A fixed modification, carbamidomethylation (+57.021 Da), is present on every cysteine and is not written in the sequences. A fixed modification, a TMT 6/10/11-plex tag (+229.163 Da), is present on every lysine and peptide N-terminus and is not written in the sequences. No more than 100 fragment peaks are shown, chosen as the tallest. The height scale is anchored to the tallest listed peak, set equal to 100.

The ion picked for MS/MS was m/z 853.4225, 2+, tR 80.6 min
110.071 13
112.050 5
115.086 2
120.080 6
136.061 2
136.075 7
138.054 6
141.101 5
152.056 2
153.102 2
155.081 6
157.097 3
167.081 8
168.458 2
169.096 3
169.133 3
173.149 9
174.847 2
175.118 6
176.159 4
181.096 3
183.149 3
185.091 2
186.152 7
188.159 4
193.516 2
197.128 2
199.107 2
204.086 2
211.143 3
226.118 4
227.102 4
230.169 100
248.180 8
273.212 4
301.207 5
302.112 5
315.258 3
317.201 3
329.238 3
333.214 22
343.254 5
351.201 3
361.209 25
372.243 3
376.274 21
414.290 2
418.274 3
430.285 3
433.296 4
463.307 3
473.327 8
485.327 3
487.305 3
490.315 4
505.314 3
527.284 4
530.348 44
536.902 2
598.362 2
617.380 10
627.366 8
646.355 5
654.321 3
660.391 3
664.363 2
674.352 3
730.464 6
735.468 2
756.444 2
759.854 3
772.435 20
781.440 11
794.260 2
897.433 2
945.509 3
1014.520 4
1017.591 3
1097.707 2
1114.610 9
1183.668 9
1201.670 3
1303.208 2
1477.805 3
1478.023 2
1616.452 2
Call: MPS[+79.9663]FGM[+15.9949]LSPGK
How sure: 99%
Molecular formula: C67[13C]8H123N14[15N]2O22PS2
Theoretical neutral mass: 1704.8386 Da
Precursor mass error: -4.8 ppm
Bonds covered: 6 of 10
Observed mass: 1704.830 Da
Order taken from the database: P2-M6
Peak assignments:
| m/z | ion |
|---|---|
| 120.080 | immonium F |
| 230.169 | intact tag |
| 333.214 | a1 |
| 361.209 | b1 |
| 376.274 | y1 |
| 433.296 | y2 |
| 527.284 | b3-H3PO4 |
| 530.348 | y3 |
| 617.380 | y4 |
| 674.352 | b4-H3PO4 |
| 730.464 | y5 |
| 1017.591 | y8-CH4SO |

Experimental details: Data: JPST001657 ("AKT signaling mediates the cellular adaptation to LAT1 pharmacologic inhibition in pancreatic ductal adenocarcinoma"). Sample: Homo sapiens. Proteins were cut into peptides with trypsin. These spectra were measured on Q Exactive.